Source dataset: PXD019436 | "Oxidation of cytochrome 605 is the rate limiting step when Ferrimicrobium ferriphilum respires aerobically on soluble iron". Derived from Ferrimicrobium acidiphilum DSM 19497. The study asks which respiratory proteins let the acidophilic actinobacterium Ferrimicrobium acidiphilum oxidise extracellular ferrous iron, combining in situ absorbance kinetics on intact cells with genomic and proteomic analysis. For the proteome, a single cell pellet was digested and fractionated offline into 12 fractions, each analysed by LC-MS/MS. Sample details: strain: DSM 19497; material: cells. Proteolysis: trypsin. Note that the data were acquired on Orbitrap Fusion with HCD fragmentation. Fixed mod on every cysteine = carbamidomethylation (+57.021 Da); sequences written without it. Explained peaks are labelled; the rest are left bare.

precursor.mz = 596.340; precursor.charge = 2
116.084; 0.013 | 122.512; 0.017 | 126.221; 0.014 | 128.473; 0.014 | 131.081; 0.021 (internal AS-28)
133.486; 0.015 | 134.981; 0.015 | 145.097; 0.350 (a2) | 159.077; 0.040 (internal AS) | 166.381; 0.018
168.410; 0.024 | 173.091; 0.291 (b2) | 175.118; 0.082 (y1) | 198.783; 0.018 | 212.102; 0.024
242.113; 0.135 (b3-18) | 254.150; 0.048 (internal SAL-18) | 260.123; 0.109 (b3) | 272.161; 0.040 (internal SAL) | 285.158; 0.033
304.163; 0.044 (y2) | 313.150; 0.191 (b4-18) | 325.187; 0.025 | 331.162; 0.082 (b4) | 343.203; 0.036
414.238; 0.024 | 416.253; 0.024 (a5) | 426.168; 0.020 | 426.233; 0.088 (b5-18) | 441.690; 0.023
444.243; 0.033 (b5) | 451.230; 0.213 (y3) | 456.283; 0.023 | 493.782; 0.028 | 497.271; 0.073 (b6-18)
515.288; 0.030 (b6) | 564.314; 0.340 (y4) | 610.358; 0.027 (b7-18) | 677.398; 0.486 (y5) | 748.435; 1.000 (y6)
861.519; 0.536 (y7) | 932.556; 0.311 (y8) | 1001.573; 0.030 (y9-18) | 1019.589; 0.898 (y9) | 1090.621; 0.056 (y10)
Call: TASALALLFQ(+0.98)R, probability 99%
Mods: deamidation on Q10 | Molecular formula: C54H90N14O16 | Monoisotopic mass: 1190.6659 Da | Organism: Ferrimicrobium acidiphilum